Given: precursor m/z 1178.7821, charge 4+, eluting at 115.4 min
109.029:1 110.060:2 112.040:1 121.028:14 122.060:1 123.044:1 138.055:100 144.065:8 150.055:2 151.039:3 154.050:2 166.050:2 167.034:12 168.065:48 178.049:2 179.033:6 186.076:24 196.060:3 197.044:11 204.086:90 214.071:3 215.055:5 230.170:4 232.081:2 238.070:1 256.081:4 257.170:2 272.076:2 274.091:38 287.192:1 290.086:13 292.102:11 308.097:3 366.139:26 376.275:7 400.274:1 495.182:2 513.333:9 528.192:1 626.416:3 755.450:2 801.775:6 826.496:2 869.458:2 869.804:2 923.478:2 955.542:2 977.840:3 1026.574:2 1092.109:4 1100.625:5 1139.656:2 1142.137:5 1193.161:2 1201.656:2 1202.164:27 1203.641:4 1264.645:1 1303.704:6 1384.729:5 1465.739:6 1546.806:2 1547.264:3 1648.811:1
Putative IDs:
1) [TMT6plex]-GLGFN[Glycan:HexNAc4Hex5NeuAc2NeuGc1]LTELAEAEIHK[TMT6plex] [very likely]
Mods: a TMT 6/10/11-plex tag on the N-terminus, an N-glycan of composition HexNAc4Hex5NeuAc2NeuGc1 on N5 and a TMT 6/10/11-plex tag on K16
Monoisotopic mass: 4711.0933 Da
Precursor error: +1.3 ppm
Intensity explained: 79%
Cleavages seen: 9 of 15
Protein: Alpha-1-antiproteinase (SERPINA1, P34955)
Position in protein: 101-116
Species: Bos taurus
Labelled peaks: 138.055 = HexNAc fragment oxonium | 144.065 = HexNAc fragment oxonium | 168.065 = HexNAc-2H2O oxonium | 186.076 = HexNAc-H2O oxonium | 204.086 = HexNAc oxonium | 230.170 = tag ion | 257.170 = y2 2+ | 274.091 = NeuAc-H2O oxonium | 287.192 = b1 | 290.086 = NeuGc-H2O oxonium | 292.102 = NeuAc oxonium | 308.097 = NeuGc oxonium | 366.139 = HexHexNAc oxonium | 376.275 = y1 | 400.274 = b2 | 513.333 = y2 | 528.192 = Hex2HexNAc oxonium | 626.416 = y3 | 801.775 = Y1 3+ | 826.496 = y5 | 923.478 = Y3 3+ | 955.542 = y6 | 1026.574 = y7 | 1100.625 = Y0 2+ | 1139.656 = y8 | 1202.164 = Y1 2+ | 1303.704 = Y2 2+ | 1384.729 = Y3 2+ | 1465.739 = Y4 2+

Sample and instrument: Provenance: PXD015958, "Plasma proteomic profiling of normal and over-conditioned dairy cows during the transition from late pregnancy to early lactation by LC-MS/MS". The material is from Bos taurus. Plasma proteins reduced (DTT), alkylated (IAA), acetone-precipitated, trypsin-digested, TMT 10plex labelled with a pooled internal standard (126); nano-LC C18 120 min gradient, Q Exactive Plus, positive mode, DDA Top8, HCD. Sample details: strain: Holstein; material: blood plasma. Cleavage enzyme: trypsin. Instrument: Q Exactive Plus.